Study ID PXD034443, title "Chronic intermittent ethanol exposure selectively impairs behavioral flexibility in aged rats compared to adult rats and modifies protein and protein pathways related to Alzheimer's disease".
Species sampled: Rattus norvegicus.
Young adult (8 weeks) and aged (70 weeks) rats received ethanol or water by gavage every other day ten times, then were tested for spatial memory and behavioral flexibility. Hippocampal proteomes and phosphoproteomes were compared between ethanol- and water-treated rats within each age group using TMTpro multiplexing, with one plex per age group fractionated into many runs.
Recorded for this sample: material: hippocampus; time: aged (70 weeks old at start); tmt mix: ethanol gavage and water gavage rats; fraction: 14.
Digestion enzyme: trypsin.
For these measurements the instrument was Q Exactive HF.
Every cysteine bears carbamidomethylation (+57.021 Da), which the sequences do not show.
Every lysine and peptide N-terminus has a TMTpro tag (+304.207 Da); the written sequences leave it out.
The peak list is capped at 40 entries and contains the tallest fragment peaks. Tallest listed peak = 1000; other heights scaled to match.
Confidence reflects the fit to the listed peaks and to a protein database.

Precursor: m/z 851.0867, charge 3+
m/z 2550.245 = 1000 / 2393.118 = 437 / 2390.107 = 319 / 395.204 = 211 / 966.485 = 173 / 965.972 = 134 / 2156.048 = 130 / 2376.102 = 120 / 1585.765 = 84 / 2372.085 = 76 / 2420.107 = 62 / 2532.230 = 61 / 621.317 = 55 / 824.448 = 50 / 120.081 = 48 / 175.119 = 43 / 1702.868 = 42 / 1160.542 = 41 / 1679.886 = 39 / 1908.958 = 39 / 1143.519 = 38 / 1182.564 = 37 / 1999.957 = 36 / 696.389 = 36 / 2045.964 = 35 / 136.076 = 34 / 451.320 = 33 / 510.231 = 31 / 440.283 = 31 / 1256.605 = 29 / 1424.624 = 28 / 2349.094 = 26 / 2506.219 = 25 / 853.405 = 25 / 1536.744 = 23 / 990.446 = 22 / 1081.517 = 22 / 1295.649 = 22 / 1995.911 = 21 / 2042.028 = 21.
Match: GGSDNDASLIITDLTLEDYGR and a sodium ion in place of a proton (+21.982 Da), position not fixed by the fragments 0.90
Protein match: Hyaluronan and proteoglycan link protein 1 (Hapln1, P03994)
Taxon: Rattus norvegicus
Peak assignments: 136.076 imm(Y), 175.119 y1, 395.204 y3, 510.231 y4, 621.317 b4, 853.405 y7, 965.972 y17^2, 966.485 y8, 1081.517 y9, 1143.519 b9, 1182.564 y10, 1256.605 b10, 1295.649 y11, 1585.765 b13, 1679.886 y15, 2042.028 b17, 2045.964 y18